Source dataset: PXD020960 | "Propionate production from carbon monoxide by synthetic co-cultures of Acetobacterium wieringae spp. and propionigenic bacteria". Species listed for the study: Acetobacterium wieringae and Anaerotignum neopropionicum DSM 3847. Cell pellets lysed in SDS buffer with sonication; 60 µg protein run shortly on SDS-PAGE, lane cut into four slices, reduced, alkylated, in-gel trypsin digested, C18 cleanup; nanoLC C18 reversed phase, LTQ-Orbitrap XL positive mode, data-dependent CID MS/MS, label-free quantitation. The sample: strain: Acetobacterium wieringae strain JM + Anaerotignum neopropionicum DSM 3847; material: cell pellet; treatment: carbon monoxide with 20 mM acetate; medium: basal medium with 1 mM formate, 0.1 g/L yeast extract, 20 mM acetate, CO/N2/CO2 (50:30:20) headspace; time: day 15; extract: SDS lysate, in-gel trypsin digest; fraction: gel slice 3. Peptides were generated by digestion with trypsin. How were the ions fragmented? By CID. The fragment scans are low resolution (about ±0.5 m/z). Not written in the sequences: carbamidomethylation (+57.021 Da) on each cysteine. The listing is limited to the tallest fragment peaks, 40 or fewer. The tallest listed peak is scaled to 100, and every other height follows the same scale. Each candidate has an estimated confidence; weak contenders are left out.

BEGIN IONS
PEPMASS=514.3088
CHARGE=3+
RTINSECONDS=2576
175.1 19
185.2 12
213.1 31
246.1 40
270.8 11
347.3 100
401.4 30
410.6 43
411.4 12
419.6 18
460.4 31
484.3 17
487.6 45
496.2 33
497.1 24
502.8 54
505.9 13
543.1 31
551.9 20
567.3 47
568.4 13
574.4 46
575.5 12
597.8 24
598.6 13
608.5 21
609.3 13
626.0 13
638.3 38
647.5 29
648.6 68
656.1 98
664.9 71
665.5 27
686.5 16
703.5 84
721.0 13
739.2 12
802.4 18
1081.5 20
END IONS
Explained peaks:
y1 +R 175.1
y2 +A 246.1
y3 +T 347.3
y4 +L 460.4
y5 +N 574.4
y6 +E 703.5
y7 +V 802.4
y7++ 401.4
y9++ +AT 487.6
y11++ +GA 551.9
y12++ +L 608.5
y13++ +L 664.9
b2 +IV 213.1
b5 +LLG 496.2
b6 +A 567.3
b7 +A 638.3
b8 +T 739.2
b9++ +V 419.6
b10++ +E 484.3
b11 +N 1081.5
b12++ +L 597.8
b13++ +T 648.6
a2 185.2
b6 isotope 568.4
y5 isotope 575.5
First choice: IVLLGAATVENLTAR - 99%
Modifications: none
Molecular formula: C68H121N19O21
Calculated mass: 1539.8984 Da
Share of listed intensity explained: 68%
Bonds covered: 13 of 14
Order not shown by the fragments: I1-V2